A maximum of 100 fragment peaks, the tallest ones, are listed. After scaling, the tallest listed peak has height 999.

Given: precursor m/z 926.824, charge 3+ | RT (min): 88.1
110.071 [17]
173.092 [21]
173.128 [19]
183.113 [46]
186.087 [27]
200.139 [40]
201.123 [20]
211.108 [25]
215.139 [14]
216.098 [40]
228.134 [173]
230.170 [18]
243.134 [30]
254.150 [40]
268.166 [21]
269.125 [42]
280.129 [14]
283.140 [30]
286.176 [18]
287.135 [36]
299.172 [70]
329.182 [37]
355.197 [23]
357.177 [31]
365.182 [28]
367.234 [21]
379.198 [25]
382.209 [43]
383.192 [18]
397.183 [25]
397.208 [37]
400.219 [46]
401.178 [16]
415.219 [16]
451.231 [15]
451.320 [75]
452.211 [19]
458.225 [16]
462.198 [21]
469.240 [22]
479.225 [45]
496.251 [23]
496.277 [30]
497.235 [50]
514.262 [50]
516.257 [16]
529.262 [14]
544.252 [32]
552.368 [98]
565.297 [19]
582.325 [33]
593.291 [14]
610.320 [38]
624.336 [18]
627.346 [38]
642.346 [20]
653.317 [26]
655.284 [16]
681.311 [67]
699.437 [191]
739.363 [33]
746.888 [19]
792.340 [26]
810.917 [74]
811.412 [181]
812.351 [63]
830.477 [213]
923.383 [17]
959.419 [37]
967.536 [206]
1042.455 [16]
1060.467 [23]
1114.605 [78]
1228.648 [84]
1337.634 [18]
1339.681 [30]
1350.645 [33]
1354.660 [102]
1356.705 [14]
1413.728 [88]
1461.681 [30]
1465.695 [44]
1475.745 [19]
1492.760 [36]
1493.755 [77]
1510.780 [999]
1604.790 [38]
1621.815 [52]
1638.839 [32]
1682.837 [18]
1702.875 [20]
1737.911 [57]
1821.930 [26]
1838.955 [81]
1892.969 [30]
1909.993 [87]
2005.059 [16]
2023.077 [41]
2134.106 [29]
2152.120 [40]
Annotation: 451.320 = y1 +K(+304.21), 552.368 = y2 +T, 699.437 = y3 +F, 830.477 = y4 +M, 967.536 = y5 +H, 1114.605 = y6 +F, 1228.648 = y7 +N, 1356.705 = y8 +Q, 1413.728 = y9 +G, 1510.780 = y10 +P, 1638.839 = y11 +Q, 1737.911 = y12 +V, 1838.955 = y13 +T, 1909.993 = y14 +A, 2023.077 = y15 +L, 2152.120 = y16 +E, 228.134 = b2 +LN, 299.172 = b3 +A, 400.219 = b4 +T, 514.262 = b5 +N, 627.346 = b6 +I, 1339.681 = y8-NH3, 1492.760 = y10-H2O, 1493.755 = y10-NH3, 746.888 = y10-H2O²⁺, 1621.815 = y11-NH3, 810.917 = y11-H2O²⁺, 811.412 = y11-NH3²⁺, 1821.930 = y13-NH3, 1892.969 = y14-NH3, 2005.059 = y15-H2O, 2134.106 = y16-H2O, 211.108 = b2-NH3, 382.209 = b4-H2O, 383.192 = b4-NH3, 496.251 = b5-H2O, 497.235 = b5-NH3, 610.320 = b6-NH3, 739.363 = b7-NH3, 200.139 = a2, 173.092 = AT internal, 173.128 = TV-CO internal, 183.113 = TV-H2O internal, 186.087 = NA internal, 201.123 = TV internal, 215.139 = IE-CO internal, 216.098 = TN internal, 243.134 = IE internal, 268.166 = LAT-H2O internal, 269.125 = NAT-H2O internal, 283.140 = QPG internal, 286.176 = LAT internal, 287.135 = NAT internal, 329.182 = TNI internal, 357.177 = NIE internal, 397.183 = PGQN internal, 401.178 = NATN internal, 415.219 = ELAT internal, 458.225 = TNIE internal, 544.252 = PGQNF internal, 681.311 = PGQNFH internal, 110.071 = immonium H
Best hit: LNATNIELATVQPGQNFHMFTK(+304.21) (near certain, 99%)
Elemental formula: C118[13C]7H197N31[15N]2O36S | Bond coverage: 20 of 21 | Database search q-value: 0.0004 | Protein match: Proteasome subunit alpha type-5 (Psma5, P34064) | Location: 210-231 | Taxon: Rattus norvegicus | Order not shown by the fragments: L1-N2

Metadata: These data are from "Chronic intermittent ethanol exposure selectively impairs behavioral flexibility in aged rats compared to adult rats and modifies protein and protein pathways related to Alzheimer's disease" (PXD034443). Sampled organism(s): Rattus norvegicus. The digestion used trypsin. Mass spectrometer used: Q Exactive HF.